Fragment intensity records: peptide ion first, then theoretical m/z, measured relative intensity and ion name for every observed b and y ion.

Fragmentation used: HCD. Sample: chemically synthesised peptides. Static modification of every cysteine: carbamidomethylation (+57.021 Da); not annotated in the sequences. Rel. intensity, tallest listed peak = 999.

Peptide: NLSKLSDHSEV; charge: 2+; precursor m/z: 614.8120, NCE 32
228.134|683 (b2);315.166|125 (b3);448.235|385 (b8(2+));471.220|278 (y4);
491.751|282 (b9(2+));501.249|132 (y9(2+));556.273|354 (b10(2+));586.247|84 (y5);
673.279|335 (y6);758.404|97 (b7);786.363|524 (y7);895.463|107 (b8);
914.458|292 (y8);982.495|81 (b9);1001.490|999 (y9)

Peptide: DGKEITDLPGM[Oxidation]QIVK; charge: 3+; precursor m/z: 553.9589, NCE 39
147.113|613 (y1);173.056|46 (b2);244.166|26 (y4(2+));246.181|243 (y2);
301.151|288 (b3);359.265|105 (y3);394.720|749 (y7(2+));451.262|232 (y8(2+));
487.324|103 (y4);543.277|999 (b5);634.359|124 (y5);644.325|200 (b6);
691.381|581 (y6);759.352|735 (b7);788.433|965 (y7);872.436|75 (b8)

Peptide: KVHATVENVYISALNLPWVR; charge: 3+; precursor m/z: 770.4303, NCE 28
175.119|135 (y1);440.238|161 (b8(2+));489.772|469 (b9(2+));557.319|999 (y4);
571.304|573 (b10(2+));627.846|290 (b11(2+));670.404|214 (y5);671.362|222 (b12(2+));
706.880|181 (b13(2+));763.422|165 (b14(2+));784.446|806 (y6);820.444|156 (b15(2+));
879.468|195 (b8);897.531|464 (y7);968.568|360 (y8);978.537|361 (b9);
1055.600|659 (y9);1141.600|264 (b10);1168.684|321 (y10);1254.684|184 (b11)

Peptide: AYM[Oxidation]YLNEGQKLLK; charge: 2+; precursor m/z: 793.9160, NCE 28
147.113|352 (y1);235.108|243 (b2);260.197|307 (y2);373.281|203 (y3);
382.143|661 (b3);501.376|143 (y4);521.816|32 (y9(2+));545.206|276 (b4);
603.348|87 (y10(2+));607.779|107 (b10(2+));629.434|45 (y5);658.291|216 (b5);
664.321|49 (b11(2+));676.866|791 (y11(2+));686.456|365 (y6);720.863|13 (b12(2+));
758.397|217 (y12(2+));772.333|49 (b6);815.499|256 (y7);901.376|113 (b7);
929.541|999 (y8);958.398|11 (b8);1042.625|574 (y9);1086.456|67 (b9);
1205.689|675 (y10);1214.551|40 (b10);1327.635|168 (b11);1352.724|120 (y11);
1440.719|105 (b12)

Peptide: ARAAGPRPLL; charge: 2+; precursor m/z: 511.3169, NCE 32
132.102|99 (y1);228.146|234 (b2);245.186|71 (y2);299.183|69 (b3);
326.711|84 (y6(2+));340.701|820 (b7(2+));342.239|295 (y3);370.220|69 (b4);
389.228|34 (b8(2+));427.241|198 (b5);445.770|249 (b9(2+));475.798|62 (y9(2+));
498.340|21 (y4);524.294|27 (b6);595.393|165 (y5);652.414|385 (y6);
680.395|98 (b7);723.451|349 (y7);794.488|999 (y8)

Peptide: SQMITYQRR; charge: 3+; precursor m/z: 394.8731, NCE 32
166.114|2 (y2(2+));175.119|453 (y1);216.098|288 (b2);230.143|9 (y3(2+));
311.675|85 (y4(2+));331.220|15 (y2);347.138|9 (b3);362.198|376 (y5(2+));
418.741|505 (y6(2+));459.279|29 (y3);484.261|999 (y7(2+));548.290|60 (y8(2+));
622.342|38 (y4);723.390|93 (y5);836.474|18 (y6)

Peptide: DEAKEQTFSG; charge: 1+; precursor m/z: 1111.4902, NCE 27
245.077|151 (b2);310.140|18 (y3);316.114|207 (b3);411.187|32 (y4);
444.209|276 (b4);539.246|119 (y5);573.251|979 (b5);668.289|102 (y6);
701.310|999 (b6);796.384|381 (y7);802.358|734 (b7);867.421|420 (y8);
949.426|914 (b8);996.463|170 (y9);1036.458|534 (b9)

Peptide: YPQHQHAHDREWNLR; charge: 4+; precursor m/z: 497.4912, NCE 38
175.119|433 (y1);261.123|109 (b2);288.203|69 (y2);375.856|97 (y8(3+));
389.182|22 (b3);399.535|48 (y9(3+));402.246|72 (y3);424.199|28 (b10(3+));
437.238|458 (y6(2+));445.222|86 (y10(3+));494.752|217 (y7(2+));526.241|24 (b4);
533.594|527 (y12(3+));563.281|672 (y8(2+));576.280|34 (y13(3+));588.325|198 (y4);
598.800|930 (y9(2+));608.631|164 (y14(3+));654.299|43 (b5);667.329|999 (y10(2+));
717.368|124 (y5);731.358|665 (y11(2+));793.356|25 (b12(2+));799.888|607 (y12(2+));
863.917|81 (y13(2+));873.469|96 (y6)

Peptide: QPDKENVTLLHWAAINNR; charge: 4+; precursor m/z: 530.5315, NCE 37
175.119|250 (y1);226.119|301 (b2);289.162|31 (y2);403.205|311 (y3);
491.254|371 (y8(2+));516.289|268 (y4);547.796|47 (y9(2+));587.326|549 (y5);
654.862|161 (y11(2+));658.363|970 (y6);704.396|35 (y12(2+));844.442|999 (y7);
981.501|267 (y8);1094.585|100 (y9)

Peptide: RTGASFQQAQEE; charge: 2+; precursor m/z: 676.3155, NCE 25
148.060|310 (y1);258.156|69 (b2);277.103|710 (y2);310.661|21 (b6(2+));
315.178|37 (b3);374.690|206 (b7(2+));386.215|234 (b4);405.162|459 (y3);
438.720|521 (b8(2+));473.247|224 (b5);474.238|853 (b9(2+));476.199|257 (y4);
538.268|527 (b10(2+));602.789|999 (b11(2+));604.257|172 (y5);620.315|390 (b6);
732.316|72 (y6);748.374|605 (b7);876.432|707 (b8);879.384|21 (y7);
947.469|824 (b9);966.416|18 (y8);1075.528|810 (b10);1094.475|10 (y10);
1204.571|66 (b11)

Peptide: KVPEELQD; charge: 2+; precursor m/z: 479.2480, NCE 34
134.045|753 (y1);227.637|11 (b4(2+));228.171|433 (b2);262.103|363 (y2);
292.158|40 (b5(2+));325.223|51 (b3);348.700|37 (b6(2+));375.187|67 (y3);
412.729|15 (b7(2+));454.266|217 (b4);583.309|999 (b5);696.393|366 (b6);
730.325|249 (y6);824.451|66 (b7)

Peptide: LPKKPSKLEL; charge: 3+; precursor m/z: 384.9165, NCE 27
132.102|52 (y1);211.144|18 (b2);234.171|2 (b4(2+));261.145|11 (y2);
282.697|2 (b5(2+));326.213|5 (b6(2+));339.239|6 (b3);343.708|27 (y6(2+));
374.229|5 (y3);390.261|31 (b7(2+));407.755|28 (y7(2+));446.803|11 (b8(2+));
467.334|11 (b4);471.803|87 (y8(2+));502.324|27 (y4);511.324|112 (b9(2+));
520.329|999 (y9(2+));589.356|16 (y5);686.408|197 (y6);779.514|23 (b7);
814.503|107 (y7);942.598|14 (y8)

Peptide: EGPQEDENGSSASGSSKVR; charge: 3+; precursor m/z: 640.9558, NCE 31
175.119|58 (y1);360.704|153 (y7(2+));396.222|110 (y8(2+));439.738|94 (y9(2+));
483.254|70 (y10(2+));511.765|92 (y11(2+));568.786|271 (y12(2+));690.821|999 (y14(2+));
720.400|344 (y7);755.342|607 (y15(2+));791.437|130 (y8);819.372|112 (y16(2+));
824.340|74 (b17(2+));867.898|93 (y17(2+));878.469|184 (y9)